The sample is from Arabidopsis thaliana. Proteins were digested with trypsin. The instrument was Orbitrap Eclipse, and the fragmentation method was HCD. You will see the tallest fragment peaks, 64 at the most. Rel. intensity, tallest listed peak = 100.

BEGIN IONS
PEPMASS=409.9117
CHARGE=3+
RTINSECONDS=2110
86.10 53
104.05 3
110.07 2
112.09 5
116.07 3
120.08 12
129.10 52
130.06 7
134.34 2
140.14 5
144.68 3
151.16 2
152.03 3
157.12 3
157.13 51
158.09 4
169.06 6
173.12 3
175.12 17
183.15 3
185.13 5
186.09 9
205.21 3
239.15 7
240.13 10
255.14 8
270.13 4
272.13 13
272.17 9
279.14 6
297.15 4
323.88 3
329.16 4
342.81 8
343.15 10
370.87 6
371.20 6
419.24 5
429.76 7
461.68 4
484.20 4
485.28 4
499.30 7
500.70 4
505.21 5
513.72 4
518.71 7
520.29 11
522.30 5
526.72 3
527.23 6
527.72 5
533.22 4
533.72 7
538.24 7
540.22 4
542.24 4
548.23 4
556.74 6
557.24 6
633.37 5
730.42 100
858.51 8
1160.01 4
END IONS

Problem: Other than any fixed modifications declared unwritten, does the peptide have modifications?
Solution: No modifications to list.

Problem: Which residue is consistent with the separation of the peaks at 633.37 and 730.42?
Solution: Measured gap 97.05 versus residue mass 97.05: a match to proline (P).

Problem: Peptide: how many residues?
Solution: 11 residues in total.

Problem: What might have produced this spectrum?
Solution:
1. ALGQKPLTFPR (99%)

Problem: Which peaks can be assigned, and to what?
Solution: imm L/I at 86.10; imm R-17 at 112.09; imm F at 120.08; a2 at 157.13; y1-17 at 158.09; y1 at 175.12; b2 at 185.13; int GQ at 186.09; y2-17 at 255.14; y2 at 272.17; y3 at 419.24; y7^2 at 429.76; y8-17^2 at 485.28; y4 at 520.29; y9^2 at 522.30; y5 at 633.37; y6 at 730.42; y7 at 858.51

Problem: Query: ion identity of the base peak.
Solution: It is y6 at m/z 730.42: the last 6 residues (PLTFPR), charge 1+.